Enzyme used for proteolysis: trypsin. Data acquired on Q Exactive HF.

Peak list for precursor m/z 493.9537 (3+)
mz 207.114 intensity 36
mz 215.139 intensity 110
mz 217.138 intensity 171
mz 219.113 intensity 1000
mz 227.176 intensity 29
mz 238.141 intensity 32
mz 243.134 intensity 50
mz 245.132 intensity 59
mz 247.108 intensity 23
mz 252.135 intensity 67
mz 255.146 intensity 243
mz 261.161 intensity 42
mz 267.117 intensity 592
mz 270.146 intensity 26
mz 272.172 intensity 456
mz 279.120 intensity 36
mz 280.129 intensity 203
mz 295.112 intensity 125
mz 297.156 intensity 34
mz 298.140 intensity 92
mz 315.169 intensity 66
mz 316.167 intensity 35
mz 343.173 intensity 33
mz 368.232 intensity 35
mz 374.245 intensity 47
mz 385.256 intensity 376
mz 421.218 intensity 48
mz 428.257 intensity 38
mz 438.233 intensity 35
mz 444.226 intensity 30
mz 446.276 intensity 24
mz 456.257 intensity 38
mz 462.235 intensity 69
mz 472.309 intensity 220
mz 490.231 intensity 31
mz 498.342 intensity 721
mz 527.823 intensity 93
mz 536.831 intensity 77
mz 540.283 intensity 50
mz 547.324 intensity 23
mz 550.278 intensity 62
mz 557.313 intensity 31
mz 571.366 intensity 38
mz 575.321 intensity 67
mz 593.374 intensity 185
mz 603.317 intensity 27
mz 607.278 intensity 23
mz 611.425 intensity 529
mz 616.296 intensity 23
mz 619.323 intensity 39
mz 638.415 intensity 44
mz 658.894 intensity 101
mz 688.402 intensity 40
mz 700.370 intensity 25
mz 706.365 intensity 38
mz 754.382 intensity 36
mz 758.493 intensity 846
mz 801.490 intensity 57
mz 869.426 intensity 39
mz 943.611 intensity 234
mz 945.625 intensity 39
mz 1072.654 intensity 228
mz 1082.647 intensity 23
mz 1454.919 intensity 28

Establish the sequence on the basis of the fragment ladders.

The neutral mass of the precursor (m/z 493.9537, 3+) is 1478.839 Da.

y series, reading in from the C-terminus, initial value water plus a proton (19.018):
y2 272.172: +253.154 = maybe P + R; order not shown
y3 385.256: +113.084 = L/I
y4 498.342: +113.086 = L/I
y5 611.425: +113.083 = L/I
y6 758.493: +147.068 = F
y7 943.611: +185.118 = K(+57.02)
y8 1072.654: +129.043 = E
From the last y ion up to MH+: 407.19 = a gap, left open

In the b series, reading runs from the N-terminus and begins at a proton (1.007):
b2 295.112: +294.105 = maybe F + M(+15.99), or M + Y; order not shown
b(n) 869.426: +574.314 = a gap, left open

From b 295.112, y 1072.654 and the neutral mass: 113.09 = L/I

Combined: <294.105>LEK[Carbamidomethyl]FLLL<253.154>. These steps give only the mass of each gap. I and L are not distinguished.

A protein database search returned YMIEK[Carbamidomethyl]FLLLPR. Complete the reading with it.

294.105 Da is YM, whose residues add up to 294.104.
253.154 Da is PR, whose residues add up to 253.154.
Whole peptide: calculated 1478.832 Da, measured 1478.839.

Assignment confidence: very likely
Ion assignments: 215.139: int(IE-CO), 217.138: int(MI-CO), 227.176: int(LL), 243.134: int(IE), 245.132: int(MI), 255.146: y2-NH3, 261.161: int(FL), 267.117: a2, 272.172: y2, 295.112: b2, 297.156: int(EK[Carbamidomethyl]-H2O), 315.169: int(EK[Carbamidomethyl]), 368.232: y3-NH3, 374.245: int(FLL), 385.256: y3, 444.226: int(EK[Carbamidomethyl]F-H2O), 446.276: int(K[Carbamidomethyl]FL), 462.235: int(EK[Carbamidomethyl]F), 472.309: y7++, 498.342: y4, 527.823: y8-H2O++, 536.831: y8++, 575.321: int(IEK[Carbamidomethyl]F), 593.374: y9++, 611.425: y5, 658.894: y10++, 758.493: y6, 869.426: b6, 943.611: y7, 1072.654: y8